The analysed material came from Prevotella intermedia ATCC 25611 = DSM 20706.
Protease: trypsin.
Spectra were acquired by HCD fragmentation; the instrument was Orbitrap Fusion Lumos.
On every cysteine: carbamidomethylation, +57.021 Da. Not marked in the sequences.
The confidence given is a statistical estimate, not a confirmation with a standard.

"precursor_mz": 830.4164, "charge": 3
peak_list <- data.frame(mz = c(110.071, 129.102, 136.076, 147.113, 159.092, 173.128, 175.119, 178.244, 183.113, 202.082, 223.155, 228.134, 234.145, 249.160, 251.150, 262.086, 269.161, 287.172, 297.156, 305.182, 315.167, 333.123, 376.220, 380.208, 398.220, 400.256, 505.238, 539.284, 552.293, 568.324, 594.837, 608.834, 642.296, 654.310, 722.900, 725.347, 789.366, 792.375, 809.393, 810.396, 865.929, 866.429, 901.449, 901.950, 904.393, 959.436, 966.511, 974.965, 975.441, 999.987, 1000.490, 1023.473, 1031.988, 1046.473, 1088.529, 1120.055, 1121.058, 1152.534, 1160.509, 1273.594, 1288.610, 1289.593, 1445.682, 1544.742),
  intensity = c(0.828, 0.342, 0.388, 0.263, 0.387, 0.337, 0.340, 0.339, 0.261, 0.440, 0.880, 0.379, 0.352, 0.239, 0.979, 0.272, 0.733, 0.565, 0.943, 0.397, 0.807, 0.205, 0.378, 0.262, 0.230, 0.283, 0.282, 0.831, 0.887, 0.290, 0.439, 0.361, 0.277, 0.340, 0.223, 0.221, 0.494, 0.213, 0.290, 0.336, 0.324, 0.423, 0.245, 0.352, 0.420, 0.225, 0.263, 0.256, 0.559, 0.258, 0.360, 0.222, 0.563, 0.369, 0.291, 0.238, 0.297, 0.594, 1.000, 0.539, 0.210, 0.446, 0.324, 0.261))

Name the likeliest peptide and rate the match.
1. HLFIGHLGNNLLNAADFHSNER (0.99)

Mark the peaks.
110.071 is imm. H | 175.119 is y1 | 223.155 is a2 | 251.150 is b2 | 380.208 is b3-H2O | 398.220 is b3 | 505.238 is y4 | 552.293 is b10^2 | 568.324 is b5 | 608.834 is b11^2 | 642.296 is y5 | 789.366 is y6 | 904.393 is y7 | 1046.473 is y9 | 1120.055 is y20^2 | 1160.509 is y10 | 1273.594 is y11